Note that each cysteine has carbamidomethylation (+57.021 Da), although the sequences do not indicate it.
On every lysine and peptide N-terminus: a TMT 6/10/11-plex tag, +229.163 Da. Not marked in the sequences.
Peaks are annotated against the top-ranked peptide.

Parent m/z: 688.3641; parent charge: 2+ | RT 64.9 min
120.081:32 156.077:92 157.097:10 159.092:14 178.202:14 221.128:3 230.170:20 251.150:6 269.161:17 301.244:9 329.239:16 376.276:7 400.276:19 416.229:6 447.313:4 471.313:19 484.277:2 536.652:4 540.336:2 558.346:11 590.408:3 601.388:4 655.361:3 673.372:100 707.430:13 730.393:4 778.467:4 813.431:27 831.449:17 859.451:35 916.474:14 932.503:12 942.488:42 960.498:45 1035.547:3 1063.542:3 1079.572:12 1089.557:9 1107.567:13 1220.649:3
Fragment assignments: y1 +H 156.08, y2 +L 269.16, y3 +F 416.23, b1 +V 329.24, b2 +A 400.28, b3 +A 471.31, b4 +S 558.35, b5 +D 673.37, b6 +W 859.45, b7 +T 960.50, b8 +F 1107.57, b9 +L 1220.65, y2-H2O 251.15, b4-H2O 540.34, b5-H2O 655.36, b7-H2O 942.49, b8-H2O 1089.56, a1 301.24, a7 932.50, a8 1079.57, F immonium 120.08, W immonium 159.09, whole tag 230.17
Leading candidate: VAASDWTFLH - 0.99
PTMs: only the fixed ones
Monoisotopic mass: 1374.7135 Da
Bonds covered: 9 of 9
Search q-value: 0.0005
Source protein: Ornithine transcarbamylase, mitochondrial (Otc, P11725)
Taxon: Mus musculus
Precursor neutral mass: 1374.714 Da
Specificity: one end was not made by the enzyme
Residues whose order the peaks leave open: none

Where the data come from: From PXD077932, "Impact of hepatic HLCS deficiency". Derived from Mus musculus. Sample details: run type: fraction series; material: liver; genotype: Hlcs floxed; time: 24 h fasted; tmt mix: eGFP-injected control and iCre-injected Hlcs liver knockout; fraction: 6. Enzyme used for proteolysis: trypsin. Acquisition details: instrument Orbitrap Fusion Lumos, fragmentation HCD.